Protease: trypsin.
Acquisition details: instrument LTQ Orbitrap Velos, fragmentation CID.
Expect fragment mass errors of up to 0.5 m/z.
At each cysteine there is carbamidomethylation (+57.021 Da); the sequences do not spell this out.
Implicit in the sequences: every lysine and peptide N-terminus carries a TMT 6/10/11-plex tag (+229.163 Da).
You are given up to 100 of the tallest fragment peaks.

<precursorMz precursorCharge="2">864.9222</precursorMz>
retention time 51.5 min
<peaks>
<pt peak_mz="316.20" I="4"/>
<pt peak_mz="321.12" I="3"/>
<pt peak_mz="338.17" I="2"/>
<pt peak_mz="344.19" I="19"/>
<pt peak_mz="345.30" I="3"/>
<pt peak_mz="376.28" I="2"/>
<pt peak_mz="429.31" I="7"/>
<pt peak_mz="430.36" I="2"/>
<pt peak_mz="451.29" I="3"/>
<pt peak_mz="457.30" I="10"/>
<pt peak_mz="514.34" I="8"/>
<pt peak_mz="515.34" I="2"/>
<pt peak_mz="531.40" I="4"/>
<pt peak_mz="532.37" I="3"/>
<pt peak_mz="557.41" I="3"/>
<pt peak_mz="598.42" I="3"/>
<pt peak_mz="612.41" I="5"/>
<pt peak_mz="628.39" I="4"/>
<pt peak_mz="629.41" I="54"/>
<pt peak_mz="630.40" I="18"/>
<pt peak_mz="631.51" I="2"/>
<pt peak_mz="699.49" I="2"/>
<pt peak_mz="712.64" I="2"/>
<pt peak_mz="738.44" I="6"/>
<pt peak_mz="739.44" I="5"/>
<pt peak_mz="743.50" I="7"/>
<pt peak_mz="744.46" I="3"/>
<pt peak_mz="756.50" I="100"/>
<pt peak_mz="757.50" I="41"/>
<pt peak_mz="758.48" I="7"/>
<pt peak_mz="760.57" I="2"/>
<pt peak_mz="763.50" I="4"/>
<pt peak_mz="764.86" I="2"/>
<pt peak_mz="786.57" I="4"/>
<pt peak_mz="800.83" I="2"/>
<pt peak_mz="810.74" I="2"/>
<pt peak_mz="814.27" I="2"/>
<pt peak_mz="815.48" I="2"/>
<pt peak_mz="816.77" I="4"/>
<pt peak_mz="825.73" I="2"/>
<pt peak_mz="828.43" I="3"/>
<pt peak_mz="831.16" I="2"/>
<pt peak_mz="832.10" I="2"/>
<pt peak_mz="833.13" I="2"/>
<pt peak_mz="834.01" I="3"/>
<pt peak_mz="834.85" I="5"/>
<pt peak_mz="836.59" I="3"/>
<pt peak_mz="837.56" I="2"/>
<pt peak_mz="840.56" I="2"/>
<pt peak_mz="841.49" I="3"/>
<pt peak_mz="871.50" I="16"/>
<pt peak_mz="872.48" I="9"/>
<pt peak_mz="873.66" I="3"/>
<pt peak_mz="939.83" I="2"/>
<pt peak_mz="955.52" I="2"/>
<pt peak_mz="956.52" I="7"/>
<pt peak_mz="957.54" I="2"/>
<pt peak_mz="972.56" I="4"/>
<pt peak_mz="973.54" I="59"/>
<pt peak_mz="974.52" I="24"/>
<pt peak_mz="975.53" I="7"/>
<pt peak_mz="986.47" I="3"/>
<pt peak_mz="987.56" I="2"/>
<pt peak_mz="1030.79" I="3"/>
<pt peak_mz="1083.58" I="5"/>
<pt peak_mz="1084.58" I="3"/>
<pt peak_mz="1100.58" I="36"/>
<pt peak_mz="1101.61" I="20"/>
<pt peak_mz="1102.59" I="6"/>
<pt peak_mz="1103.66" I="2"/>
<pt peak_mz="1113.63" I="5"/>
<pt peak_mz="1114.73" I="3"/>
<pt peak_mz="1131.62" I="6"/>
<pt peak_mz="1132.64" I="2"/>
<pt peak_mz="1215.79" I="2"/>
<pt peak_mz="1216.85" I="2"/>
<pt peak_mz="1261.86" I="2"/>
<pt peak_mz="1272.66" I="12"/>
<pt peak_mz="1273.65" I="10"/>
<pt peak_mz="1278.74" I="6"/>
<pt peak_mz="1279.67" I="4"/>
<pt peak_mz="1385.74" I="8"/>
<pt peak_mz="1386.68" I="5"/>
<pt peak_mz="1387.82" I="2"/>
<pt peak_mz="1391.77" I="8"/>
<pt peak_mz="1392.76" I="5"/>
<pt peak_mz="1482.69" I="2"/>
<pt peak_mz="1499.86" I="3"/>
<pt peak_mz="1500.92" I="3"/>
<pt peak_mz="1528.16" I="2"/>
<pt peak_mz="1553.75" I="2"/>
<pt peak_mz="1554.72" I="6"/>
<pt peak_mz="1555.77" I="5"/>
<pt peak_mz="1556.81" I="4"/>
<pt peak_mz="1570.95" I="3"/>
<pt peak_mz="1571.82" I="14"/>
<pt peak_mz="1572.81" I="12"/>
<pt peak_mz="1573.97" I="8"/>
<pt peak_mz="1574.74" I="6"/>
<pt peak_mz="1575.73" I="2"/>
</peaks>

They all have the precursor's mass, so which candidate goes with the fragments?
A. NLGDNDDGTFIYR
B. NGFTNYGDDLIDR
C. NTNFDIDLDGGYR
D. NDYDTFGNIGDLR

NLGDNDDGTFIYR, option A. The b and y ion matches total 22 for A, 5 for B, 5 for C and 4 for D.

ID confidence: 0.99
Annotated peaks: 316.20 -> a1, 338.17 -> y2, 344.19 -> b1, 429.31 -> a2, 451.29 -> y3, 457.30 -> b2, 514.34 -> b3, 515.34 -> b3 iso1, 598.42 -> y4, 612.41 -> b4-NH3, 629.41 -> b4, 630.40 -> b4 iso1, 699.49 -> y5, 738.44 -> y6-H2O, 743.50 -> b5, 744.46 -> b5 iso1, 756.50 -> y6, 757.50 -> y6 iso1, 840.56 -> b6-H2O, 841.49 -> b6-NH3, 871.50 -> y7, 872.48 -> y7 iso1, 955.52 -> b7-H2O, 956.52 -> b7-NH3, 957.54 -> b7-NH3 iso1, 973.54 -> b7, 974.52 -> b7 iso1, 986.47 -> y8, 987.56 -> y8 iso1, 1083.58 -> y9-NH3, 1084.58 -> y9-NH3 iso1, 1100.58 -> y9, 1101.61 -> y9 iso1, 1113.63 -> b9-H2O, 1114.73 -> b9-H2O iso1, 1131.62 -> b9, 1132.64 -> b9 iso1, 1272.66 -> y11, 1273.65 -> y11 iso1, 1278.74 -> b10, 1279.67 -> b10 iso1, 1385.74 -> y12, 1386.68 -> y12 iso1, 1391.77 -> b11, 1392.76 -> b11 iso1, 1554.72 -> b12, 1555.77 -> b12 iso1